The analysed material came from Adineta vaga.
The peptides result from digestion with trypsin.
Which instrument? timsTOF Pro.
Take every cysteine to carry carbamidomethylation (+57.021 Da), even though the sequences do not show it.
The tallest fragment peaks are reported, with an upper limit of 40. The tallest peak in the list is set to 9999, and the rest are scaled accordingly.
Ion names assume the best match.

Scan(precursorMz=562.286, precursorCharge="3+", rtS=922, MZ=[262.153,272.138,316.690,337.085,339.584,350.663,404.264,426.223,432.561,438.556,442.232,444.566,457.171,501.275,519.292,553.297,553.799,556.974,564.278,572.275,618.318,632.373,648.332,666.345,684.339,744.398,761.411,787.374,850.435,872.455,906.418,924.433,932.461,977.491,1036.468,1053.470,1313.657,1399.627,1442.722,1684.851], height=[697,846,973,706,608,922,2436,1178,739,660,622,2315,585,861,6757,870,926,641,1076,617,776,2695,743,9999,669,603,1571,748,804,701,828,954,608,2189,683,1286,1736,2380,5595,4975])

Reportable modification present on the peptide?
Yes. What should be reported: cyclisation to pyroglutamate on the N-terminus.

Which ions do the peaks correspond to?
404.264 (y(3)), 519.292 (y(4)), 632.373 (y(5)), 316.690 (y(5)++), 761.411 (y(6)), 977.491 (y(8)), 553.297 (y(9)++), 666.345 (y(11)++), 444.566 (y(11)+++), 924.433 (b(8)), 1053.470 (b(9)), 501.275 (y(4)-H2O), 872.455 (y(7)-H2O), 1442.722 (y(12)-H2O), 906.418 (b(8)-H2O), 1684.851 (prec), 442.232 (internal-PEKS), 553.799 (y(9)++ 13C)

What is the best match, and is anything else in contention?
(pyro)-QLEPEKSEEIDTKR [0.99]